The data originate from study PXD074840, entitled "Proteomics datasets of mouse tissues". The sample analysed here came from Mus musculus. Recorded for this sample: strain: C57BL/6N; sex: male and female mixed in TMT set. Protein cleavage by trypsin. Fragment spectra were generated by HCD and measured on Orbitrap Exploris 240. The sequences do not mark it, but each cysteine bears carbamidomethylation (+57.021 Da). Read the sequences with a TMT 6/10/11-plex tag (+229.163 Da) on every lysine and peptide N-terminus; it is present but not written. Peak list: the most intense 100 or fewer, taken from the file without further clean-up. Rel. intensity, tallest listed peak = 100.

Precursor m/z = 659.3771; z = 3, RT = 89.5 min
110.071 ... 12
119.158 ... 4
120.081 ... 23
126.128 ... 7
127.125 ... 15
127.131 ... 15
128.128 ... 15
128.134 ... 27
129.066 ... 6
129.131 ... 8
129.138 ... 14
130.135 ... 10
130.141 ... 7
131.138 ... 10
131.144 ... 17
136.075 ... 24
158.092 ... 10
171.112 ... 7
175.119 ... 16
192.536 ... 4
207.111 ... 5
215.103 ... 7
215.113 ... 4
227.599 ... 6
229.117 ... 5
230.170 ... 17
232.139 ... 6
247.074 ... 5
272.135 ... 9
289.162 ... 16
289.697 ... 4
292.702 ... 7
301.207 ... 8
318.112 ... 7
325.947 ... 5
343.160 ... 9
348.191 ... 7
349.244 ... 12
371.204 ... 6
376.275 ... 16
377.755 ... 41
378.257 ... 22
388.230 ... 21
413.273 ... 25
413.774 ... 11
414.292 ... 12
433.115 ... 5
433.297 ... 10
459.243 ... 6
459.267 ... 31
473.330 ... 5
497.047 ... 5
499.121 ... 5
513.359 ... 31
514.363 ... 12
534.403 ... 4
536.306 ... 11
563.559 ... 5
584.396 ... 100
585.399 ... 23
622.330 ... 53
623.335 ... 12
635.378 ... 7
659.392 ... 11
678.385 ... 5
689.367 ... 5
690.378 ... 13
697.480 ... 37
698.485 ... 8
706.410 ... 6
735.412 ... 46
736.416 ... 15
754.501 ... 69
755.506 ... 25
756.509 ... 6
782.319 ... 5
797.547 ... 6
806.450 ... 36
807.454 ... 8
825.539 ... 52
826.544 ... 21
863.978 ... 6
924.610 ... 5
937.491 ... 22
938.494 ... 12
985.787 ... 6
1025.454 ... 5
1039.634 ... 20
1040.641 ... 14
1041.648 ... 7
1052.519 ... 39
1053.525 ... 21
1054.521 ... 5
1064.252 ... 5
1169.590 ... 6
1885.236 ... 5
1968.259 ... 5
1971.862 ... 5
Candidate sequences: {"ALVALGAVDMALYAVGGR": "near certain"}
Formula: C86[13C]4H151N22[15N]O24S
Precursor error: -1.7 ppm
Backbone bonds with an ion: 17 of 17
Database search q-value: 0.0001
Neutral mass: 1975.109 Da
Order taken from the database: none
Peak identities:
mz,ion
584.396,b_4+
754.501,b_6+
622.330,y_6+
825.539,b_7+
735.412,y_7+
1052.519,y_10+
697.480,b_5+
806.450,y_8+
459.267,y_5+
513.359,b_3+
128.134,reporter ion
755.506,b_6+ iso1
136.075,immonium Y
585.399,b_4+ iso1
937.491,y_9+
1053.525,y_10+ iso1
826.544,b_7+ iso1
388.230,y_4+
1039.634,b_9+
131.144,reporter ion
230.170,cleaved tag
289.162,y_3+
175.119,y_1+
127.131,reporter ion
127.125,reporter ion
736.416,y_7+ iso1
128.128,reporter ion
1040.641,b_9+ iso1
129.138,reporter ion
623.335,y_6+ iso1
938.494,y_9+ iso1
414.292,b_2+
514.363,b_3+ iso1
158.092,y_1-NH3+
131.138,reporter ion
130.135,reporter ion
272.135,y_3-NH3+
343.160,int GAVD
301.207,b_1+
698.485,b_5+ iso1
129.131,reporter ion
807.454,y_8+ iso1
215.103,int VD
130.141,reporter ion
318.112,int DMA
348.191,int ALY
126.128,reporter ion
1041.648,b_9+ iso2
171.112,int VA
756.509,b_6+ iso2
797.547,a_7+
129.066,int GA
371.204,y_4-NH3+
232.139,y_2+
1054.521,y_10+ iso2
924.610,b_8+
247.074,int DM
215.113,y_2-NH3+